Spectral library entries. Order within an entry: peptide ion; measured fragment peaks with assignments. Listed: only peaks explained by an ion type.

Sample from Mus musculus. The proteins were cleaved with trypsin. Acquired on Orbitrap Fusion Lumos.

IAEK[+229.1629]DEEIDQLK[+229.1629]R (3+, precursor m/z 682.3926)
175.119 (346) [y1]
230.170 (731) [whole tag]
387.263 (1000) [y4^2]
501.318 (250) [y6^2]
515.348 (112) [y2-NH3]
522.774 (107) [b7^2]
565.840 (116) [y7^2]
566.341 (130) [y7^2 isotope]
630.361 (643) [y8^2]
671.429 (93) [b4]
676.722 (224) [prec-NH3^3]
677.052 (323) [prec-NH3^3 isotope]
756.493 (91) [y4-NH3]
773.519 (169) [y4]
786.455 (417) [b5]
871.519 (149) [y5-NH3]
888.546 (119) [y5]
915.499 (94) [b6]
1044.541 (165) [b7]
1272.650 (304) [b9]
1273.653 (306) [b9 isotope]
Est. probability: 99%